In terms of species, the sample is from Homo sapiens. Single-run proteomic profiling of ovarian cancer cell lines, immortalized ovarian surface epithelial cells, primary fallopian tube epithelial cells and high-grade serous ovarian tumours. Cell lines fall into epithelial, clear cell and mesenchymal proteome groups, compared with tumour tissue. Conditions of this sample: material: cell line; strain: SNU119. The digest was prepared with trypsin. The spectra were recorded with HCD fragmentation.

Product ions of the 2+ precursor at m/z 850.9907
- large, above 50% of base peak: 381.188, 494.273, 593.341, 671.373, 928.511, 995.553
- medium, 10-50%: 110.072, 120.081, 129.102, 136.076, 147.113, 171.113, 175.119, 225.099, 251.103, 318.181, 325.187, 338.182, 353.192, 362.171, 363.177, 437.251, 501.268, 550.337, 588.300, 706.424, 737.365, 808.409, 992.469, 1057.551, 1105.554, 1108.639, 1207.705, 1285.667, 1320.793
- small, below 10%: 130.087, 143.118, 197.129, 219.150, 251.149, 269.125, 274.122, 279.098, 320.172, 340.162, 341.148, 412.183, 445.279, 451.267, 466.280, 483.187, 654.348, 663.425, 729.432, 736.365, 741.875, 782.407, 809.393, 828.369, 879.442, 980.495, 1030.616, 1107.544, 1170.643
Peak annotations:
| m/z | ion |
|---|---|
| 110.072 | imm H |
| 129.102 | a1 |
| 130.087 | y1-NH3 |
| 147.113 | y1 |
| 197.129 | int. PV |
| 225.099 | int. SH |
| 251.149 | int. HL |
| 320.172 | int. SHL-H2O |
| 325.187 | int. PVQ |
| 338.182 | int. SHL |
| 341.148 | int. PEN |
| 353.192 | a3 |
| 363.177 | b3-H2O |
| 381.188 | b3 |
| 412.183 | int. PENA |
| 437.251 | int. SHLV |
| 445.279 | y4 |
| 466.280 | a4 |
| 494.273 | b4 |
| 593.341 | b5 |
| 654.348 | y6-NH3 |
| 671.373 | y6 |
| 706.424 | b6 |
| 729.432 | y13 2+ |
| 782.407 | y7-NH3 |
| 995.553 | y9 |
| 1108.639 | y10 |
| 1207.705 | y11 |
| 1320.793 | y12 |
Best candidate: [Carbamyl]-ISHLVLPVQPENALK
Probability correct: 0.99
Mods: carbamylation on the N-terminus | Molecular formula: C77H129N21O22 | Monoisotopic mass: 1699.9621 Da | Intensity explained: 63% | Bonds covered: 8 of 14 | Organism: Homo sapiens | Observed mass: 1699.967 Da | Order not fixed by the main ion series: I1-S2, P7-Q9, P10-E11, N12-L14